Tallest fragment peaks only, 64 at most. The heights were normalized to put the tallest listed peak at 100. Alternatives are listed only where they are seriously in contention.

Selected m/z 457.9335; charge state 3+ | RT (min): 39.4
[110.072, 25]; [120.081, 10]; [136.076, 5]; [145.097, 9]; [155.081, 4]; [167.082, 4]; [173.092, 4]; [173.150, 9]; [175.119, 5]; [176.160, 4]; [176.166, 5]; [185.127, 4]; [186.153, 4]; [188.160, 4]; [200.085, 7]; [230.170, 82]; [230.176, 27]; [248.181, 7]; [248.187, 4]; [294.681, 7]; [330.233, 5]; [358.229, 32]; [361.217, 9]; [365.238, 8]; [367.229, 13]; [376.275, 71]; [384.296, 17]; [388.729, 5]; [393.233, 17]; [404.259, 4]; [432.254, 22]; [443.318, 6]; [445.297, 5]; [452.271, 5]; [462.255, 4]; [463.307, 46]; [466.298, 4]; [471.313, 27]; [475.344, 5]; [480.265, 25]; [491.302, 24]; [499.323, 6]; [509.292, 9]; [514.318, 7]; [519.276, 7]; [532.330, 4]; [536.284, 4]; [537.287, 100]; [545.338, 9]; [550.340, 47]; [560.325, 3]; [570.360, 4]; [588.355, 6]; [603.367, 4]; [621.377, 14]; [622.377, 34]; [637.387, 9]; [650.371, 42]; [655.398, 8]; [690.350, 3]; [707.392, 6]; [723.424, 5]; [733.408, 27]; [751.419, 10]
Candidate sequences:
* [TMT6plex]-YSGLTASSK[TMT6plex] (confidence 0.99)
Modifications: a TMT 6/10/11-plex tag on the N-terminus and a TMT 6/10/11-plex tag on K9
Formula: C55[13C]8H104N12[15N]2O19
Theoretical neutral mass: 1370.7811 Da
Intensity explained: 62%
Bond coverage: 8 of 8
Source protein: Uncharacterized protein KIAA1143 (KIAA1143, Q96AT1)
Location: 109-117
Protein's organism: Homo sapiens
Precursor neutral mass: 1370.779 Da
Order taken from the database: none
Peak annotations: 376.275 (y1), 463.307 (y2), 550.340 (y3), 621.377 (y4), 393.233 (b1), 480.265 (b2), 537.287 (b3), 650.371 (b4), 751.419 (b5), 445.297 (y2-H2O), 532.330 (y3-H2O), 603.367 (y4-H2O), 462.255 (b2-H2O), 519.276 (b3-H2O), 733.408 (b5-H2O), 365.238 (a1), 452.271 (a2), 509.292 (a3), 622.377 (a4), 723.424 (a5), 145.097 (internal-TA-CO), 155.081 (internal-TA-H2O), 173.092 (internal-TA), 136.076 (Y immonium), 230.170 (tag ion)

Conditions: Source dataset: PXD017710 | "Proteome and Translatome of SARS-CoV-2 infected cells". Species of origin: Homo sapiens. Sample details: run type: fraction series; material: cells; fraction: 5. The protein sample was treated with trypsin for digestion. Mass spectrometer Q Exactive HF, fragmentation HCD.